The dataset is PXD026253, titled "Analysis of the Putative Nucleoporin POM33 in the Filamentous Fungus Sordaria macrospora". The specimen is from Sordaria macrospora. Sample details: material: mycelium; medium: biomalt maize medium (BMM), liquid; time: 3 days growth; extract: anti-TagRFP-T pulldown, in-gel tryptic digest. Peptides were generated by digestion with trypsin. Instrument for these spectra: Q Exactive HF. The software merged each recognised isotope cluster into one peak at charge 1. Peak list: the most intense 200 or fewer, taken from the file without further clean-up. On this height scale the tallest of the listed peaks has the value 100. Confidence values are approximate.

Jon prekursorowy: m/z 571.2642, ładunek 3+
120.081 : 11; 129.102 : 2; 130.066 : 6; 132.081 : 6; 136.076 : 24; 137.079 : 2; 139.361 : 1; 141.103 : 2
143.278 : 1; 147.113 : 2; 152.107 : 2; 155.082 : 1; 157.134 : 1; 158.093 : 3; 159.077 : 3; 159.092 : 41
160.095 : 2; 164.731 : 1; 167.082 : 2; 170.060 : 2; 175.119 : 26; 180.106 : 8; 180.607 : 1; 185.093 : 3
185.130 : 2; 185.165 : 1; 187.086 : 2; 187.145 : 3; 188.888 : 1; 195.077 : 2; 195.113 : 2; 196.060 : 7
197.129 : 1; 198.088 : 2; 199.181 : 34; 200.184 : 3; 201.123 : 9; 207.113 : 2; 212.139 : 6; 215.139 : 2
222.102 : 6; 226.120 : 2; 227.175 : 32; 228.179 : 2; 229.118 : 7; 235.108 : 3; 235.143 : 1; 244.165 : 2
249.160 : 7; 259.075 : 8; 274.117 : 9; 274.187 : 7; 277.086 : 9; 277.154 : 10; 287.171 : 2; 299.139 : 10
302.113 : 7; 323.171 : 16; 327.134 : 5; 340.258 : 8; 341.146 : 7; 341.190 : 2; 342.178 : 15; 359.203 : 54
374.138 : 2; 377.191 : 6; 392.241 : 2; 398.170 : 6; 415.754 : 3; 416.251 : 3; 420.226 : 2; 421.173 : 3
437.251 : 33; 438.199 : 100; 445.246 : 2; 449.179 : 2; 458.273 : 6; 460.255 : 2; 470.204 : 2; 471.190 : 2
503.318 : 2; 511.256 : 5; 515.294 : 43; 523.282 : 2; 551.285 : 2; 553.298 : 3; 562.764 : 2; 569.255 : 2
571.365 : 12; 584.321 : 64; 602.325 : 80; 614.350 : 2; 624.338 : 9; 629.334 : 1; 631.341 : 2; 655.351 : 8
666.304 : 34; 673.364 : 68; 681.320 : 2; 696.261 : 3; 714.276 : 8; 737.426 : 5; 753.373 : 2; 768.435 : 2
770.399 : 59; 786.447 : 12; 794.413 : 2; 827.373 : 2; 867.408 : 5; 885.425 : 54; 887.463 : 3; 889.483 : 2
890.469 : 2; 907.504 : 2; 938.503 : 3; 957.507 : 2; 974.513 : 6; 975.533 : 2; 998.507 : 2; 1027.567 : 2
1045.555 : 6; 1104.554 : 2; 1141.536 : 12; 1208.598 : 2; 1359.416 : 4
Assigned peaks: 175.119 = y1 | 274.187 = y2 | 437.251 = y3 | 584.321 = y4 | 770.399 = y5 | 885.425 = y6 | 998.507 = y7 | 277.086 = b2 | 374.138 = b3 | 471.190 = b4 | 714.276 = b6 | 158.093 = y1-NH3 | 420.226 = y3-NH3 | 753.373 = y5-NH3 | 377.191 = y5-NH3^2+ | 867.408 = y6-H2O | 259.075 = b2-H2O | 696.261 = b6-H2O | 323.171 = internal-PPQ | 341.146 = internal-PQD | 438.199 = internal-PPQD | 449.179 = internal-DWF | 470.204 = internal-M(ox)PPQ | 551.285 = internal-PPQDI | 569.255 = internal-PQDID | 120.081 = immonium F | 136.076 = immonium Y | 159.092 = immonium W | 137.079 = immonium Y isotope | 160.095 = immonium W isotope
Best hit: EM(ox)PPQDIDWFYVR
Confidence: 99%
Chemical formula: C79H110N18O23S
Precursor mass error: -0.2 ppm
From protein: 40S ribosomal protein S19 (SMACR_02105, A0A8S8ZGC6)
Location: 45-57
Stretches of unproven order: E1-M2, Q5-D6